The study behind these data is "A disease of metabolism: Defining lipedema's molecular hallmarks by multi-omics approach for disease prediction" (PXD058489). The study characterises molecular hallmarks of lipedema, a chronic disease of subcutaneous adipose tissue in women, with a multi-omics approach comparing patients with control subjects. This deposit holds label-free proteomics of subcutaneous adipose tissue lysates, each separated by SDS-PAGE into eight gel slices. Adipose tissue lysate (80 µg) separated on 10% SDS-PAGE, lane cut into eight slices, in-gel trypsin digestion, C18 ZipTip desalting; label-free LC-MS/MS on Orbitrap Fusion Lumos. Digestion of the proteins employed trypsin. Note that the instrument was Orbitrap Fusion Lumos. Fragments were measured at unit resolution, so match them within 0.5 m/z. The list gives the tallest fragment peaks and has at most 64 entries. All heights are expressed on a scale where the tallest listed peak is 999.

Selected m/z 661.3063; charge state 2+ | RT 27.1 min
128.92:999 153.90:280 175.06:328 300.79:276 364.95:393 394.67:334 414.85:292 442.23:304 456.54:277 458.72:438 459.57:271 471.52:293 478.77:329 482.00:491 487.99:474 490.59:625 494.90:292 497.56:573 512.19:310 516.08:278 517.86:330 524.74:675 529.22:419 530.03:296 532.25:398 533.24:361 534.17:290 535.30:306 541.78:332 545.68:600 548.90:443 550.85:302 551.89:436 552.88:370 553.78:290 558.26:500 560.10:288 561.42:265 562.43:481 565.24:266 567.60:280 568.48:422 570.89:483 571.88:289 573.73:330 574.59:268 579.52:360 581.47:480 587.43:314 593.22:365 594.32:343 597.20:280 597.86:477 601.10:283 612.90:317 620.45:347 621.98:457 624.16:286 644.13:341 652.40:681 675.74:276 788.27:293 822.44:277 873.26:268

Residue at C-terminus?
Lysine, K.

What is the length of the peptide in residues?
Peptide length = 12 residues.

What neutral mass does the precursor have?
1320.598 Da, calculated as (m/z − 1.00728) × 2.

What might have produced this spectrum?
QAKGDAEEM(ox)AQK [very strong, 98%]

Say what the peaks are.
y11(2+) = 597.20 | precursor-H2O(2+) = 652.40 | y7 = 822.44

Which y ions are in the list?
y7 and y11.

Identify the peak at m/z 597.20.
m/z 597.20 is identified as y11(2+), representing the last 11 residues (AKGDAEEMAQK), charge 2+.

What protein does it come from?
Band 4.1-like protein 2 (EPB41L2, O43491), residues 124 to 135.

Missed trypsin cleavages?
1 (after K3).